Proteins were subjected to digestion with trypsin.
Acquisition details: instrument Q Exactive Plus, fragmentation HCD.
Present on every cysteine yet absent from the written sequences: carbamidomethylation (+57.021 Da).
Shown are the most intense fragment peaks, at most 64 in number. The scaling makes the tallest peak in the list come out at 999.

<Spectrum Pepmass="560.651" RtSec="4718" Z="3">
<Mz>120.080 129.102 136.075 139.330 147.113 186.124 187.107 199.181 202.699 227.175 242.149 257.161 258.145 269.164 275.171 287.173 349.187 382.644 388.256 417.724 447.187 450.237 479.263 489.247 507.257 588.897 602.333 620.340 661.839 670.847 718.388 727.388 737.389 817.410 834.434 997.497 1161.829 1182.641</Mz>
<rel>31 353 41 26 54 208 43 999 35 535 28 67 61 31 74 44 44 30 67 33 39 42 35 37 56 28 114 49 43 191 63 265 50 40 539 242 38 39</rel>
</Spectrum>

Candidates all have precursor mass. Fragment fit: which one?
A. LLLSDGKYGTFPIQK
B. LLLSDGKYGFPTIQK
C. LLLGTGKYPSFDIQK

The peptide is LLLGTGKYPSFDIQK (C).

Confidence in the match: 99%
Ion assignments:
m/z 147.113: y(1)
m/z 275.171: y(2)
m/z 388.256: y(3)
m/z 737.389: y(6)
m/z 834.434: y(7)
m/z 417.724: y(7)²⁺
m/z 997.497: y(8)
m/z 670.847: y(12)²⁺
m/z 727.388: y(13)²⁺
m/z 227.175: b(2)
m/z 129.102: y(1)-H2O
m/z 257.161: y(2)-H2O
m/z 258.145: y(2)-NH3
m/z 817.410: y(7)-NH3
m/z 661.839: y(12)-H2O²⁺
m/z 718.388: y(13)-H2O²⁺
m/z 199.181: a(2)
m/z 186.124: GK internal
m/z 242.149: IQ internal
m/z 287.173: TGK internal
m/z 349.187: GKY internal
m/z 447.187: PSFD internal
m/z 450.237: TGKY internal
m/z 120.080: immonium F
m/z 136.075: immonium Y